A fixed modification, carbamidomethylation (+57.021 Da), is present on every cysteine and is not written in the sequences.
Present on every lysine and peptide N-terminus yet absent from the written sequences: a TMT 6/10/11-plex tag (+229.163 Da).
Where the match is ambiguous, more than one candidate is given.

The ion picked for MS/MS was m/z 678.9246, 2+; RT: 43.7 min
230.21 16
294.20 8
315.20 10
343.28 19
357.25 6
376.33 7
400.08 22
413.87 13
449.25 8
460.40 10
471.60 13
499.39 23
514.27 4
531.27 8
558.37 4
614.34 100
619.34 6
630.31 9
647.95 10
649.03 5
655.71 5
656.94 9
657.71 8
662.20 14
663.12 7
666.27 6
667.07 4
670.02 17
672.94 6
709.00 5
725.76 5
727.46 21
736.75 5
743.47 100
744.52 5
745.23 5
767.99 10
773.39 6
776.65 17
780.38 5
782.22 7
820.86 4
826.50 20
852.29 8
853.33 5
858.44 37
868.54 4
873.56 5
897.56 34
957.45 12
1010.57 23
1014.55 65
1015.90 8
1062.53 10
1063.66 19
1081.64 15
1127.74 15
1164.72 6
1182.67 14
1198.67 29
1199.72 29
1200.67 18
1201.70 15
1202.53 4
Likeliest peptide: LGVDLVALATR
Match confidence: 0.99
Mods: only the fixed ones
Formula: C58[13C]4H110N15[15N]O17
Error: +0.5 ppm
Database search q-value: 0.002
Cleavage: one end was not made by the enzyme
Peak identities: 460.40 y4, 531.27 y5 +A, 630.31 y6 +V, 743.47 y7 +L, 858.44 y8 +D, 957.45 y9 +V, 1014.55 y10 +G, 343.28 b1 +L, 499.39 b3 +GV, 614.34 b4 +D, 727.46 b5 +L, 826.50 b6 +V, 897.56 b7 +A, 1010.57 b8 +L, 1081.64 b9 +A, 1182.67 b10 +T, 514.27 y5-NH3, 1063.66 b9-H2O, 1164.72 b10-H2O, 315.20 a1, 670.02 p-H2O(2+), 744.52 y7 13C

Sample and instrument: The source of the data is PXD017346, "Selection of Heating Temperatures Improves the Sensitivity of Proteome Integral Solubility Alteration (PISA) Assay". The sample was taken from Homo sapiens. The sample: material: cell line lysate. The sample was digested using trypsin. MS instrument: Orbitrap Fusion | fragmentation: CID. Fragment tolerance: 0.5 m/z.